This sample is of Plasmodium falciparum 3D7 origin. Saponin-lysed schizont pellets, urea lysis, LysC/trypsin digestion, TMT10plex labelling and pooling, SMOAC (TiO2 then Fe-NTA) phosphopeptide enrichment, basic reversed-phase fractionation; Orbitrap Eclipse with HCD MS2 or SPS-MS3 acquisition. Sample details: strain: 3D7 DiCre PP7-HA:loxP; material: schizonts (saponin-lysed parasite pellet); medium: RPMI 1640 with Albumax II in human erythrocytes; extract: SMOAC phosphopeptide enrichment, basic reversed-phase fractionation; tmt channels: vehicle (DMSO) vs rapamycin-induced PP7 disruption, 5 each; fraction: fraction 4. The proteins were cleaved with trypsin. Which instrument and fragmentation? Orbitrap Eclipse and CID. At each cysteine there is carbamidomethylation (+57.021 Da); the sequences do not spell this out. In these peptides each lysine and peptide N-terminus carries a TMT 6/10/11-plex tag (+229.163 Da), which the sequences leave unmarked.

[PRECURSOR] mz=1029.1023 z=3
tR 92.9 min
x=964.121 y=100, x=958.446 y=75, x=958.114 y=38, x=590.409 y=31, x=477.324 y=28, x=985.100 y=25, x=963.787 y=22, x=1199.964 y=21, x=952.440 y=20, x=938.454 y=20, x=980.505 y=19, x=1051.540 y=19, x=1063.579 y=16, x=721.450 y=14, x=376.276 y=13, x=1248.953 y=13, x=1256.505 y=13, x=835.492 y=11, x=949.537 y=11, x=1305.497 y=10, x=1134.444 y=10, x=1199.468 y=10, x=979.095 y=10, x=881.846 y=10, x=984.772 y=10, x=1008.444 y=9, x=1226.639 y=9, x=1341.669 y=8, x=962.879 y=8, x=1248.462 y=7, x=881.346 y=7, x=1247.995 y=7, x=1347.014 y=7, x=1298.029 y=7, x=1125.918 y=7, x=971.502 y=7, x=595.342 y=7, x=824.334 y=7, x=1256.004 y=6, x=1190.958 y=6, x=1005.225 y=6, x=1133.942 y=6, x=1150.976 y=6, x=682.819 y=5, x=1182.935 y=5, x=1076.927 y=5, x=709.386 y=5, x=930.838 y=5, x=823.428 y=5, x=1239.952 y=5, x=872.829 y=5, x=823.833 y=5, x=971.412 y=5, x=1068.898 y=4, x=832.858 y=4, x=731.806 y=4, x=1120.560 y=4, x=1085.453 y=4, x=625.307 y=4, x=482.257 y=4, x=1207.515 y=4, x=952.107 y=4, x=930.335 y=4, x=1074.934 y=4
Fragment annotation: y(1) at 376.276 | y(2) at 477.324 | y(3) at 590.409 | y(4) at 721.450 | y(5) at 835.492 | y(6) at 949.537 | y(7) at 1063.579 | y(8) at 1226.639 | y(9) at 1341.669 | b(2) at 482.257 | b(3) at 595.342 | b(4) at 709.386 | b(5) at 823.428 | b(6) at 938.454 | b(7) at 1051.540 | b(10)++ at 731.806 | b(13)++ at 930.335 | b(15)++ at 1068.898 | b(16)++ at 1125.918 | b(17)++ at 1182.935 | b(18)++ at 1248.462 | b(8)-H3PO4 at 1120.560 | b(9)-H3PO4++ at 625.307 | b(10)-H3PO4++ at 682.819 | b(12)-H3PO4++ at 823.833 | b(13)-H3PO4++ at 881.346 | b(14)-H3PO4++ at 962.879 | b(16)-H3PO4++ at 1076.927 | b(17)-H3PO4++ at 1133.942 | b(18)-H3PO4++ at 1199.468 | b(19)-H3PO4++ at 1256.004 | b(20)-NH3++ at 1347.014 | b(12)-H3PO4++ isotope at 824.334 | b(13)-H3PO4++ isotope at 881.846 | b(13)++ isotope at 930.838 | b(17)-H3PO4++ isotope at 1134.444 | b(18)-H3PO4++ isotope at 1199.964 | b(19)-H3PO4++ isotope at 1256.505
Sequences that fit:
* DHINNDLS[Phospho]EDS[Phospho]DDYNNNMLTK [99%]
Modifications: phosphorylation on S8 and phosphorylation on S11
Chemical formula: C115[13C]8H193N31[15N]2O53P2S
Error: +0.8 ppm
Intensity explained: 46%
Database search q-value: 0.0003
From protein: DNA replication ATP-dependent helicase/nuclease DNA2, putative (PF3D7_1106700, Q8IIT6)
Position in protein: 825-845
Precursor neutral mass: 3084.285 Da